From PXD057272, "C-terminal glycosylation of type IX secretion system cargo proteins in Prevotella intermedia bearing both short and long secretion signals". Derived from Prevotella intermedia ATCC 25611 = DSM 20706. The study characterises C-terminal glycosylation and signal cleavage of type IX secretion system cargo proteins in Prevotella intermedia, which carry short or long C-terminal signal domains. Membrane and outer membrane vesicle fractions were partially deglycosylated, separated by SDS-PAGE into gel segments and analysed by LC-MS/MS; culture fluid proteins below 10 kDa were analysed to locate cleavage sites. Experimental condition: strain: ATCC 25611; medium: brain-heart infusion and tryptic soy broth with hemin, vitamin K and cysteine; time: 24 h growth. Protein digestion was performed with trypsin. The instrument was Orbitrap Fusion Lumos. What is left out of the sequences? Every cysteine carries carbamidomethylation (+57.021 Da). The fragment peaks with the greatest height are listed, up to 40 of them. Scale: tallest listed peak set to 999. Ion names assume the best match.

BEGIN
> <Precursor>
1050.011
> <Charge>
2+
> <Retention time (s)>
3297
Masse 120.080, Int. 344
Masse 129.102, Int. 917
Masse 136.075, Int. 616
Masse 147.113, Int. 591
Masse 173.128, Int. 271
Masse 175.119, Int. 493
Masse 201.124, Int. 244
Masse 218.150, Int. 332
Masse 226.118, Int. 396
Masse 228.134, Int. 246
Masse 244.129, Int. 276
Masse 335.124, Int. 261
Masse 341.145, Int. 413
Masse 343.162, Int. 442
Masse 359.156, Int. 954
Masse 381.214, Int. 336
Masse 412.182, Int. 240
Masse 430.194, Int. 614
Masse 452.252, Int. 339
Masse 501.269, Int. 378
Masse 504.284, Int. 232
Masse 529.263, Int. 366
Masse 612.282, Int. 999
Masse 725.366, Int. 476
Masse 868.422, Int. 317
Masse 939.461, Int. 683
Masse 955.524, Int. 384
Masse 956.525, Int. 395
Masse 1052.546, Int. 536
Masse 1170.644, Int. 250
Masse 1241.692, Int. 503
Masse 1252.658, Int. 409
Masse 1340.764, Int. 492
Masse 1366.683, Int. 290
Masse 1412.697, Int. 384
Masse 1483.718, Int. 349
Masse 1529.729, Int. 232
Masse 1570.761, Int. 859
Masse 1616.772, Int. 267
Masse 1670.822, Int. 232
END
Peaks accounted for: y1-H2O at 129.102, immonium Y at 136.075, y1 at 147.113, y2-NH3 at 201.124, y2 at 218.150, b2-H2O at 226.118, b2 at 244.129, b3-H2O at 341.145, b3 at 359.156, y3 at 381.214, b4-H2O at 412.182, b4 at 430.194, y4 at 452.252, a5 at 501.269, b5 at 529.263, y5 at 612.282, y6 at 725.366, y7 at 868.422, y8 at 939.461, y9 at 1052.546, y11 at 1252.658, y12 at 1412.697, y13 at 1483.718, y14 at 1570.761
Top hit: DKDAVSACSLLAE[Methyl]ICAYAK
Conf.: good, 90%
Could also be: nothing close
PTMs: methylation on E13
Neutral mass: 2098.007 Da